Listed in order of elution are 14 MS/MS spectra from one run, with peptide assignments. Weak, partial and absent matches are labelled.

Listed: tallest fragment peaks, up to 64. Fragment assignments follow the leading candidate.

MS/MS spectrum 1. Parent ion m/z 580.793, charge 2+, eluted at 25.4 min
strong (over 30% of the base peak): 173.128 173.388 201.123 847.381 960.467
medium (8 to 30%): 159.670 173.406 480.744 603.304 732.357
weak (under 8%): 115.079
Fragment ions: 603.30 y5; 732.36 y6 +E; 847.38 y7 +D; 960.47 y8 +L; 480.74 y8 2+; 201.12 b2 +TV; 173.13 a2
Best hit: TVLDEAEVER [90%]
Elemental formula: C48H81N13O20
Monoisotopic mass: 1159.5721 Da
Share of listed intensity explained: 74%
Protein: Bifunctional protein PyrR (pyrR, A0A0D8FSU6)

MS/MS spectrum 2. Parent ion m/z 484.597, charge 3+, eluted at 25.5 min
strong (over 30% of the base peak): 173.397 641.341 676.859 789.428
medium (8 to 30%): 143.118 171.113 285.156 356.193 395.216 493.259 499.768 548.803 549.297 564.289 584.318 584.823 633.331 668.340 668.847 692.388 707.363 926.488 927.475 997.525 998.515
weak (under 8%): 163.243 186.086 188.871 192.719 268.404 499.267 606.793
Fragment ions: 789.43 y6; 395.22 y6 2+; 926.49 y7 +H; 997.53 y8 +A; 499.27 y8 2+; 548.80 y9 2+ +V; 584.32 y10 2+ +A; 641.34 y11 2+ +N; 676.86 y12 2+ +A; 171.11 b2 +VA; 285.16 b3 +N; 356.19 b4 +A; 668.34 y12-NH3 2+; 143.12 a2; 186.09 int(AN); 499.77 y8 2+ iso1; 584.82 y10 2+ iso1; 668.85 y12-NH3 2+ iso1
Best hit: VANAVAHPSIVW(+31.99)R [80%]

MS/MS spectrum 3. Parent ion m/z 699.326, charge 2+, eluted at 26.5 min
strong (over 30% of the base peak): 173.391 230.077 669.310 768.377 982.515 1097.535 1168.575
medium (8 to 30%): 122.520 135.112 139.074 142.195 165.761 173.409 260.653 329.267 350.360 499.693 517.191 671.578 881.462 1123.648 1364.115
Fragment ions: 669.31 y5; 768.38 y6 +V; 881.46 y7 +L; 982.52 y8 +T; 1097.54 y9 +D; 1168.58 y10 +A; 230.08 b2 +NN(+0.98); 517.19 b5 +ADT
Best hit: NN(+0.98)ADTLVYQ(+0.98)TEK [55%]; N(+0.98)NADTLVYQ(+0.98)TEK [45%]
These differ only in where the modification sits.
Protein: Chaperone protein DnaK (dnaK, A0A0D8FY77)

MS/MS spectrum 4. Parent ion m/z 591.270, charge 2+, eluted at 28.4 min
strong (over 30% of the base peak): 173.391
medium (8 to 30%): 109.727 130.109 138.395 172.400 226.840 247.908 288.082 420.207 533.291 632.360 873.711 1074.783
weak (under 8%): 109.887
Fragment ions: 420.21 y4; 533.29 y5 +I; 632.36 y6 +V; 288.08 b3 +DGD
Best hit: DGDDFVIN(+0.98)GTK [85%]
Elemental formula: C50H76N12O21
Monoisotopic mass: 1180.5248 Da
Share of listed intensity explained: 29%
Protein: Acyl-CoA dehydrogenase (acdA5, A0A0D8FQ85)

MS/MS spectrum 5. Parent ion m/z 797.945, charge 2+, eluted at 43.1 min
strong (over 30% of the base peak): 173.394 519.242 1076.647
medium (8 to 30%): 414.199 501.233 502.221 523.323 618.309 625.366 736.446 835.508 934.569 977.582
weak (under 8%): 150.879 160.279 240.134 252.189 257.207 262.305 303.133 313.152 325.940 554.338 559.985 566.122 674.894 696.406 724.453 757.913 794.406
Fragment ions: 519.24 y5; 618.31 y6 +V; 240.13 b3 +AAP; 523.32 b6 +IGI; 977.58 b11; 1076.65 b12 +V; 303.13 y3-H2O; 501.23 y5-H2O; 502.22 y5-NH3; 313.15 int(PTN); 414.20 int(PTNT)
Best hit: AAPIGIGGVQIVPTNTS [90%]
Elemental formula: C70H119N19O23
Monoisotopic mass: 1593.8726 Da
Share of listed intensity explained: 57%
Protein: Uncharacterized protein (FEAC_30370, A0A0D8FPM5)

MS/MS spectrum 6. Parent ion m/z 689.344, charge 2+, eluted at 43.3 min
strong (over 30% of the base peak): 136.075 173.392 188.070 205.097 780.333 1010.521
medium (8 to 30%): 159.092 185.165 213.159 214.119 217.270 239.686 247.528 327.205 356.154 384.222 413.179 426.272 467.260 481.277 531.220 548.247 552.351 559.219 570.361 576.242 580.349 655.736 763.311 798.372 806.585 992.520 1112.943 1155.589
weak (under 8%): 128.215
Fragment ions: 205.10 y1 +W; 780.33 y7; 213.16 b2 +IV; 327.21 b4 +GG; 426.27 b5 +V; 1010.52 b12; 763.31 y7-NH3; 580.35 b7-H2O; 992.52 b12-H2O; 1155.59 b13-H2O; 185.17 a2; 214.12 int(VGG); 356.15 int(PSGN); 413.18 int(PSGNG); 576.24 int(PSGNGY); 136.08 imm. Y; 159.09 imm. W
Best hit: IVGGVATPSGNGYW [90%]
Elemental formula: C63H92N16O19
Monoisotopic mass: 1376.6725 Da
Share of listed intensity explained: 53%
Protein: SCP domain-containing protein (FEAC_26540, A0A0D8FR53)

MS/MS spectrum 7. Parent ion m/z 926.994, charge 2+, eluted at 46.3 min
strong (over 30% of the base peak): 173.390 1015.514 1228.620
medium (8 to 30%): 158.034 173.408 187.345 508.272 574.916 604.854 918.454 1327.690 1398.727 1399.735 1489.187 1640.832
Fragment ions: 508.27 y4; 1015.51 y9; 1228.62 y11 +NV; 1327.69 y12 +V; 1398.73 y13 +A; 1640.83 y16 +GGQ; 1399.74 y13 iso1
Best hit: IVGGQAVNVYTATAPYTK [90%]
Elemental formula: C84H133N21O26
Monoisotopic mass: 1851.9731 Da
Share of listed intensity explained: 47%

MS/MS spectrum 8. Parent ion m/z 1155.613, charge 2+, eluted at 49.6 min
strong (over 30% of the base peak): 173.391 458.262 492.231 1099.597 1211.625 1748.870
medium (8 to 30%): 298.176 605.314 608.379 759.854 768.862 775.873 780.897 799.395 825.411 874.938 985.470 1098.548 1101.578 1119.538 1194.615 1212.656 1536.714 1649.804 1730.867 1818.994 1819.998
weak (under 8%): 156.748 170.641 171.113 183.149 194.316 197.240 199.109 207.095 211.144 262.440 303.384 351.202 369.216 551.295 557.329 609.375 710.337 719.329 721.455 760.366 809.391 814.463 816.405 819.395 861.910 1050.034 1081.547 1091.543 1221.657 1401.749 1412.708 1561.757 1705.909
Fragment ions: 207.10 y2 +TS; 492.23 y5 +PTS; 605.31 y6 +L; 1099.60 y11; 799.40 b8; 1098.55 b11 +GEL; 1211.63 b12 +L; 1705.91 b17; 1818.99 b18 +L; 608.38 int(PVGQIL); 1820.00 b18 iso1
Best hit: INSEGAQVGELLPVGQILPTSTS [90%]
Elemental formula: C100H168N26O36
Monoisotopic mass: 2309.2115 Da
Share of listed intensity explained: 29%
Protein: Leucine-specific-binding protein (livK, A0A0D8FQH3)

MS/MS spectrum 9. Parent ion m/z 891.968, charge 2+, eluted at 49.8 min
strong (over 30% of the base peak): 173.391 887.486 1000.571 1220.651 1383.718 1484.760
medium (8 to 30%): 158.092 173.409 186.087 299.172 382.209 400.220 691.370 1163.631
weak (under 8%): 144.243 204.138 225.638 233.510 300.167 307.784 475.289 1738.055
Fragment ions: 475.29 y4; 691.37 y6 +TD; 887.49 y8 +PV; 1000.57 y9 +L; 1163.63 y10 +Y; 1220.65 y11 +G; 1383.72 y12 +Y; 1484.76 y13 +T; 186.09 b2 +NA; 299.17 b3 +I; 400.22 b4 +T; 382.21 b4-H2O; 158.09 a2
Best hit: NAITYGYLPVTDLSQK [99%]
Elemental formula: C81H127N19O26
Monoisotopic mass: 1781.9200 Da
Share of listed intensity explained: 74%
Protein: Periplasmic oligopeptide-binding protein (oppA, A0A0D8FXN5)

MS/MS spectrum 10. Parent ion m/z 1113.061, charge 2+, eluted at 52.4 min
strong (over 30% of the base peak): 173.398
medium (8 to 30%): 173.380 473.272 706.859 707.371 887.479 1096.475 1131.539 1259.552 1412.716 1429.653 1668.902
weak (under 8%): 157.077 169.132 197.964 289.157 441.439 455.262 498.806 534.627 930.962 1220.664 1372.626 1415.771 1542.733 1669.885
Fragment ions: 473.27 y4; 1096.48 y9; 1259.55 y10 +Y; 1372.63 y11 +I; 1429.65 y12 +G; 1542.73 y13 +L; 455.26 y4-H2O
Best hit: LIGVANNLGIYSEEYDPTQK at M+1 [90%]
Elemental formula: C99H154N24O34
Monoisotopic mass: 2223.1059 Da
Share of listed intensity explained: 26%
Protein: Trehalase (FEAC_05640, A0A0D8FX71)

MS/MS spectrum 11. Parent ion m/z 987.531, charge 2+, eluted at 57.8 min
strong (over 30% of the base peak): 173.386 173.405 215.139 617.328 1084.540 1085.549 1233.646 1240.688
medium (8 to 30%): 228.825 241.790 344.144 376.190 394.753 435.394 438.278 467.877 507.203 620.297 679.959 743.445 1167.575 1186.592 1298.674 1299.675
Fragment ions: 743.45 y7; 1240.69 y12; 344.14 b3 +DDL; 507.20 b4 +Y; 620.30 b5 +L
Best hit: DDLYLIPTAEVPLTSLGR at M+1 [70%]

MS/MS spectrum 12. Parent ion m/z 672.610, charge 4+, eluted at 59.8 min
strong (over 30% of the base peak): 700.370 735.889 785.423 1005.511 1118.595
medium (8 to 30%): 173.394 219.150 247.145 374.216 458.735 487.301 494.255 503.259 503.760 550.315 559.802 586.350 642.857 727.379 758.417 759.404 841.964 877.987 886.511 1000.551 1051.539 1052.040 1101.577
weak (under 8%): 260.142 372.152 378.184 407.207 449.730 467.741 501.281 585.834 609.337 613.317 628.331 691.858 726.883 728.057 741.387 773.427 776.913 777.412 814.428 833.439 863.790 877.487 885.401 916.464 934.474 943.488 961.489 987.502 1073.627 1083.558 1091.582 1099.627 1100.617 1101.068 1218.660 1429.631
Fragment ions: 374.22 y4; 487.30 y5 +L; 758.42 y8 +GDV; 886.51 y9 +K; 1000.55 y10 +N; 1099.63 y11 +V; 550.32 y11 2+; 585.83 y12 2+ +A; 642.86 y13 2+ +N; 700.37 y14 2+ +N(+0.98); 735.89 y15 2+ +A; 785.42 y16 2+ +V; 841.96 y17 2+ +L; 877.49 y18 2+ +A; 1091.58 y22 2+; 728.06 y22 3+; 814.43 y24 3+ +MK; 247.15 b2 +VF; 378.18 b3 +M; 934.47 b8; 467.74 b8 2+; 1005.51 b9 +A; 503.26 b9 2+; 1118.60 b10 +L; 559.80 b10 2+; 609.34 b11 2+ +V; 1051.54 b20 2+; 1101.07 b21 2+ +V; 741.39 y8-NH3; 691.86 y14-NH3 2+; 726.88 y15-H2O 2+; 727.38 y15-NH3 2+; 776.91 y16-NH3 2+; 916.46 b8-H2O; 458.74 b8-H2O 2+; 987.50 b9-H2O; 494.26 b9-H2O 2+; 1101.58 b10-NH3; 219.15 a2; 260.14 int(MK); 372.15 int(AN(+0.98)NA); 613.32 int(PETTAL); 777.41 y16-NH3 2+ iso1; 877.99 y18 2+ iso1; 1052.04 b20 2+ iso1
Best hit: VFMKPETTALVAN(+0.98)NAVNKGDVLGAAR [95%]
Elemental formula: C117H195N33O37S
Monoisotopic mass: 2686.4112 Da
Share of listed intensity explained: 85%
Protein: Cyclic pyranopterin monophosphate synthase (moaC, A0A0D8FXC7)

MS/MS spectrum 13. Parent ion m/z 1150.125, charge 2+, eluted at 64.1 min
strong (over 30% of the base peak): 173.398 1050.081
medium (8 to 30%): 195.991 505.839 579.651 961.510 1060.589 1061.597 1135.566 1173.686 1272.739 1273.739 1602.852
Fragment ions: 961.51 y9; 1060.59 y10 +V; 1173.69 y11 +I; 1272.74 y12 +V; 1050.08 y20 2+; 1061.60 y10 iso1; 1273.74 y12 iso1
Best hit: AEPFGPVDTLVIVDTTAELLAK [60%]

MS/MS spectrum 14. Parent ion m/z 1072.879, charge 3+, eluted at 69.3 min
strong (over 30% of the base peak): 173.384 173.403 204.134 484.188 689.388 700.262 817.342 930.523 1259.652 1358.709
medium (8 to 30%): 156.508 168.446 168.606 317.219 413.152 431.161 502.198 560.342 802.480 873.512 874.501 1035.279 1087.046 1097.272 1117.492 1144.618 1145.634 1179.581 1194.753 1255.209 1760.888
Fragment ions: 204.13 y2 +GK; 317.22 y3 +I; 560.34 y6 +GSV; 689.39 y7 +E; 802.48 y8 +I; 873.51 y9 +A; 930.52 y10 +G; 1144.62 y12 +DV; 1259.65 y13 +D; 1358.71 y14 +V; 1760.89 y18; 431.16 b4; 502.20 b5 +A; 817.34 b8 +SEV; 1117.49 b11 +VNS; 413.15 b4-H2O; 484.19 b5-H2O; 700.26 b7-H2O
Best hit: C(+39.99)SISASEVVNSIILSDSIVDDVGAIEGSVIGK [35%]

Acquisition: Organism: Ferrimicrobium acidiphilum DSM 19497. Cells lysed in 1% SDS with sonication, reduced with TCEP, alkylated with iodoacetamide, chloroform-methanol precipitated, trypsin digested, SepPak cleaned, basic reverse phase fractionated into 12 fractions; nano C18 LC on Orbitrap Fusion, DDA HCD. The sample: run type: fraction series; strain: DSM 19497; material: cells; fraction: basic reverse phase fraction 12. Enzymatic digestion was performed using trypsin. MS/MS on Orbitrap Fusion, fragmentation by HCD.